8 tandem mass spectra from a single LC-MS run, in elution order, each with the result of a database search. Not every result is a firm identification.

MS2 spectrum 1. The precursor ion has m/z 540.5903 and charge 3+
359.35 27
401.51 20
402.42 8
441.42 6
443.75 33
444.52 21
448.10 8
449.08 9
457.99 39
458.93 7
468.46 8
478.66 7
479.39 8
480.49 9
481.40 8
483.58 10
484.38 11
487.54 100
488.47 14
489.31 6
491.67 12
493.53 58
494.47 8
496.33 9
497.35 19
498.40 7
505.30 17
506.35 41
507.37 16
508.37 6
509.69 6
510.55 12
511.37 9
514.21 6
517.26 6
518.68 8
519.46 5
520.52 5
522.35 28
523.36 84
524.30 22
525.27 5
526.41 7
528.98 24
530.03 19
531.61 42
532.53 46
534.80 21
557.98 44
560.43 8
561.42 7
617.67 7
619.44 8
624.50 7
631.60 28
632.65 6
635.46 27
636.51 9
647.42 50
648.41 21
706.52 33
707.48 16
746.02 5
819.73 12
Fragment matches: y3 (359.35); y4 (506.35); y5 (635.46); y6 (706.52); y9(2+) (487.54); y11(2+) (624.50); y14(2+) (746.02); b6 (647.42); b9(2+) (457.99); b10(2+) (493.53); b11(2+) (557.98); b12(2+) (631.60); b10-H2O(2+) (484.38); b8(2+) or y7-H2O(2+) (401.51); prec-H2O(3+) (534.80); y4 13C (507.37); y5 13C (636.51); b6 13C (648.41); y6 13C (707.48)
Interpretation: ESSS(-18.01)HHPGIAEFPSR
Assignment confidence: outside chance
Runners-up: ES(-18.01)SSHHPGIAEFPSR (outside chance); ESS(-18.01)SHHPGIAEFPSR (outside chance); E(-18.01)SSSHHPGIAEFPSR (outside chance)
Protein match: Fibrinogen alpha chain (FGA, P02671)
Residues: 559-573
Taxon: Homo sapiens

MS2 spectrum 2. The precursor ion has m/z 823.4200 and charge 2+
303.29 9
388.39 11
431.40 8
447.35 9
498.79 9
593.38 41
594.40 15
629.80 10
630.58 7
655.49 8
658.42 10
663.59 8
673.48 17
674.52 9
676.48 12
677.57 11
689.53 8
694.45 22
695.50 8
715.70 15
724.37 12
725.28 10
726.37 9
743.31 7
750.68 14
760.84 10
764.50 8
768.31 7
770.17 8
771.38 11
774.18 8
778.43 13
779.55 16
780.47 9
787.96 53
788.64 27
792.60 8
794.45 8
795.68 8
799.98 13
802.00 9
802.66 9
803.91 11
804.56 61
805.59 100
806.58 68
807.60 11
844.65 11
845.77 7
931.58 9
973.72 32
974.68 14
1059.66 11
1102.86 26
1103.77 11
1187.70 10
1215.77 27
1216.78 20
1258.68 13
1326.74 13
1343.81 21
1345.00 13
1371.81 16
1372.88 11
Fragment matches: y3 (388.39); y7 (844.65); y8 (973.72); y10 (1215.77); y11 (1343.81); b2 (303.29); b3 (431.40); b5 (673.48); b6 (802.66); b7 (931.58); b8 (1059.66); b9 (1187.70); b10 (1258.68); b11 (1371.81); b12(2+) (750.68); y11-NH3 (1326.74); y11-H2O(2+) (663.59); b5-H2O (655.49); b5 13C (674.52); y7 13C (845.77); y8 13C (974.68); y10 13C (1216.78); y11 13C (1345.00); b11 13C (1372.88)
Interpretation: C(+57.02)K(+14.02)QLEEEQQALQK
Assignment confidence: probable
Molecular formula: C68H116N20O25S
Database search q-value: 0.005
Protein match: Tropomyosin beta chain (TPM2, P07951)
Residues: 36-48
Taxon: Homo sapiens

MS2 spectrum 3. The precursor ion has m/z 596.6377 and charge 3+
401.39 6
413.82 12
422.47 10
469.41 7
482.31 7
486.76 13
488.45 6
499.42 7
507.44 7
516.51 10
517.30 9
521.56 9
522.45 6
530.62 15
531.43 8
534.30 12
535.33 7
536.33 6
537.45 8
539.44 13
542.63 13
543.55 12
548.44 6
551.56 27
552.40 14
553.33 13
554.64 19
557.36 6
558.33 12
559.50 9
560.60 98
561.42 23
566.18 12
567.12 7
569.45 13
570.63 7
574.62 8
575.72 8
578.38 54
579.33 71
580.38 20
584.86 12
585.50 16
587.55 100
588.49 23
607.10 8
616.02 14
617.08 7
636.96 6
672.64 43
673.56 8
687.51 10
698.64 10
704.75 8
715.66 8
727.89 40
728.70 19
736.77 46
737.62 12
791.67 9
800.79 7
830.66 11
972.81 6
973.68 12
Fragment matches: y4 (516.51); y5 (587.55); y7(2+) (422.47); y8(2+) (486.76); y9(2+) (551.56); y10(2+) (616.02); y11(2+) (672.64); y12(2+) (736.77); b4 (558.33); b5 (687.51); b8(2+) (537.45); b10(2+) (636.96); y4-NH3 (499.42); y5-H2O (569.45); y5 13C (588.49)
Interpretation: (+27.99)-C(+57.02)KQLEEEQQALQKK
Assignment confidence: uncertain
Runners-up: C(+57.02)K(+27.99)QLEEEQQALQKK (outside chance)
Protein match: Tropomyosin beta chain (TPM2, P07951)
Residues: 36-49
Taxon: Homo sapiens

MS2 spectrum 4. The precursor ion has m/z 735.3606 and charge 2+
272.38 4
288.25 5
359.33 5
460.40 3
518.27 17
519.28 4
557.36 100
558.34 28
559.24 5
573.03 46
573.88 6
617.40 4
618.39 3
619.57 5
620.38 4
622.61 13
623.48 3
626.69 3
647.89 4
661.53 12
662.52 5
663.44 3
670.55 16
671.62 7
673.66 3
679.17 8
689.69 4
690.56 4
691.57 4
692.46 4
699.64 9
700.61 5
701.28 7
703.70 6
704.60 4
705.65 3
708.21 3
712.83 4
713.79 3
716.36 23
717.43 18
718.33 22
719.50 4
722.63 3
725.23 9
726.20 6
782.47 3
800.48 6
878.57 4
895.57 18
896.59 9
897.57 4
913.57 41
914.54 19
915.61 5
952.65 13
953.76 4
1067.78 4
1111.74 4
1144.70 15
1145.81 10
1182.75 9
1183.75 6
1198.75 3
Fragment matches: y2 (272.38); y3 (359.33); y4 (460.40); y5 (557.36); y6 (670.55); y8 (895.57); y9 (952.65); y10 (1067.78); y11 (1182.75); y12(2+) (679.17); b2 (288.25); b4 (518.27); b7 (800.48); b8 (913.57); b10 (1111.74); b11 (1198.75); y8-NH3 (878.57); b7-H2O (782.47); b4 13C (519.28); y5 13C (558.34); y6 13C (671.62); y8 13C (896.59); b8 13C (914.54); y9 13C (953.76); y11 13C (1183.75)
Interpretation: LC(+71.04)DDGPQLPTSPR
Assignment confidence: probable
Molecular formula: C61H100N18O22S
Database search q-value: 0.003
Protein match: Vinexin (SORBS3, O60504)
Residues: 520-532
Taxon: Homo sapiens

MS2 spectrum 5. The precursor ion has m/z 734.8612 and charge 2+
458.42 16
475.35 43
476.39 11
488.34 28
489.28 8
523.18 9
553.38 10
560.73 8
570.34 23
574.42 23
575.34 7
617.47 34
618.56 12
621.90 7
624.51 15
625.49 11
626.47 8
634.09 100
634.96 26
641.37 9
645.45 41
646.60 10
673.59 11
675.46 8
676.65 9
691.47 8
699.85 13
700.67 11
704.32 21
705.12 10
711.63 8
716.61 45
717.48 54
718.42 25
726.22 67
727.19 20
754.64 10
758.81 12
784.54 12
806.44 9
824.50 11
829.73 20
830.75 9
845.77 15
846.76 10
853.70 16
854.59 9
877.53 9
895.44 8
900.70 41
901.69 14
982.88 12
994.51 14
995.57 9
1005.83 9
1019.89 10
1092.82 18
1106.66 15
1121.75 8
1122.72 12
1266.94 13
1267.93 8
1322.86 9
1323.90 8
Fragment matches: y4 (475.35); y5 (574.42); y6 (645.45); y7 (758.81); y8 (845.77); y9 (1005.83); y10 (1092.82); y11 (1266.94); y11(2+) (634.09); b5 (624.51); b7 (824.50); b8 (895.44); b9 (994.51); b10 (1122.72); b12 (1322.86); y4-NH3 (458.42); y12-H2O(2+) (675.46); b7-H2O (806.44); b8-H2O (877.53); prec-H2O(2+) (726.22); y4 13C (476.39); y5 13C (575.34); y6 13C (646.60); y8 13C (846.76); b9 13C (995.57); y11 13C (1267.93); b12 13C (1323.90)
Interpretation: TTC(+71.04)SC(+57.02)SLAVQLSK
Assignment confidence: probable
Molecular formula: C59H105N17O22S2
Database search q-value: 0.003
Protein match: ATPase GET3 (GET3, O43681)
Residues: 51-63
Taxon: Homo sapiens

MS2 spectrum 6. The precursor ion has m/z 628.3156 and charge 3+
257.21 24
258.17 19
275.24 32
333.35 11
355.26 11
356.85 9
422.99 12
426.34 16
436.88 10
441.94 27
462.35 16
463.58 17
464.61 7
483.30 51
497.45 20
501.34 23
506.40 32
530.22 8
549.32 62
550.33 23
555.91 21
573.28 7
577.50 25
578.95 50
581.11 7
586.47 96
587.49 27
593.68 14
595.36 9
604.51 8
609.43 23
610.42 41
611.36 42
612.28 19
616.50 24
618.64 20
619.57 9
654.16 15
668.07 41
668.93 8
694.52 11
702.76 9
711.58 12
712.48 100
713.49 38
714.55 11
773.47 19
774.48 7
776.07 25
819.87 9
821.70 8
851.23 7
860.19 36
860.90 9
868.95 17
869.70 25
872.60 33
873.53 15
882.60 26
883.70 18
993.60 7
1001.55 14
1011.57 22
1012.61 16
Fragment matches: y3 (333.35); y4 (462.35); y5 (549.32); y5(2+) (275.24); y6 (712.48); y6(2+) (356.85); y7 (882.60); y7(2+) (441.94); y8 (1011.57); y8(2+) (506.40); y9(2+) (555.91); y14(2+) (821.70); b7 (773.47); b8 (872.60); b8(2+) (436.88); b9 (1001.55); b9(2+) (501.34); b10(2+) (586.47); b11(2+) (668.07); b12(2+) (711.58); b13(2+) (776.07); b15(2+) (868.95); y8-H2O (993.60); b10-H2O(2+) (577.50); b15-H2O(2+) (860.19); y5 13C (550.33); y6 13C (713.49); b7 13C (774.48); b8 13C (873.53); y7 13C (883.70); y8 13C (1012.61)
Interpretation: LKGTEDEVEK(+42.01)YSESVK
Assignment confidence: probable
Molecular formula: C81H131N19O32
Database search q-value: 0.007
Protein match: Tropomyosin beta chain (TPM2, P07951)
Residues: 50-65
Taxon: Homo sapiens

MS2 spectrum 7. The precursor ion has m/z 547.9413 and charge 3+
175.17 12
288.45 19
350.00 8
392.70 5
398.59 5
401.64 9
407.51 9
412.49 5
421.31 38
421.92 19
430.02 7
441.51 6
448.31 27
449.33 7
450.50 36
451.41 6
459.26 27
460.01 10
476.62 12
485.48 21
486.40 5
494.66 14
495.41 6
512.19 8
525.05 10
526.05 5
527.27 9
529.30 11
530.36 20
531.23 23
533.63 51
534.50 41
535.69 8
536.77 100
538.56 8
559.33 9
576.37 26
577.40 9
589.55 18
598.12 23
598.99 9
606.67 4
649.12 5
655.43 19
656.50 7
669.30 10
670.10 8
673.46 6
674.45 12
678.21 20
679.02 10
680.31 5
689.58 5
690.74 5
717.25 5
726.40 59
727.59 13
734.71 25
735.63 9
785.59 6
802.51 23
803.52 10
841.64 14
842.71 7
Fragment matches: y1 (175.17); y2 (288.45); y3 (448.31); y4 (576.37); y6 (841.64); y6(2+) (421.31); y7(2+) (485.48); y9(2+) (606.67); b6 (673.46); b7(2+) (401.64); b9(2+) (533.63); b11(2+) (678.21); b12(2+) (734.71); y4-NH3 (559.33); b9-H2O(2+) (525.05); y3 13C (449.33); y4 13C (577.40); y6 13C (842.71)
Interpretation: SQ(+0.98)TLLEQHQQC(+57.02)LR
Assignment confidence: uncertain
Runners-up: SQTLLEQ(+0.98)HQQC(+57.02)LR (outside chance); SQTLLEQHQ(+0.98)QC(+57.02)LR (outside chance)
Protein match: Limbin (EVC2, Q86UK5)
Residues: 1081-1093
Taxon: Homo sapiens

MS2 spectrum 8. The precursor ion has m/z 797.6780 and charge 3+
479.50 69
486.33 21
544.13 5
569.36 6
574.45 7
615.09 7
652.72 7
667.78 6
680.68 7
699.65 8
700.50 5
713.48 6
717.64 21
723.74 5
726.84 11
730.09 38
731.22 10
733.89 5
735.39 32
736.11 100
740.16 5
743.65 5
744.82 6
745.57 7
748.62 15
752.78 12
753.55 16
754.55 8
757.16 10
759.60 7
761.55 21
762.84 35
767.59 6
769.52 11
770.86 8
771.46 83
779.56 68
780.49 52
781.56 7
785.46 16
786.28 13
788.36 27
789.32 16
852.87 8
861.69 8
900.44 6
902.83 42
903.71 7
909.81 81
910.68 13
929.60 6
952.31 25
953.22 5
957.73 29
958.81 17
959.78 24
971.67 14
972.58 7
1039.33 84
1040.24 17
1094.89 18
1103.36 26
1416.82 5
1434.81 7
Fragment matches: -
Interpretation: unidentified

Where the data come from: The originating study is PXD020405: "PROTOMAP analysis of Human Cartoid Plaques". Sample from Homo sapiens. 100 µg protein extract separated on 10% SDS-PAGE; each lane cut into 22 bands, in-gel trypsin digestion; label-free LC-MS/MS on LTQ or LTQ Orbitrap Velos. The sample: material: carotid atherosclerotic plaque tissue; clinical group: carotid atherosclerosis; method: SDS-PAGE in-gel tryptic digest, label-free LC-MS/MS; fraction: gel band 13. Protease used: trypsin. Fragmentation was carried out by CID. Fragments were measured at unit resolution, so match them within 0.5 m/z.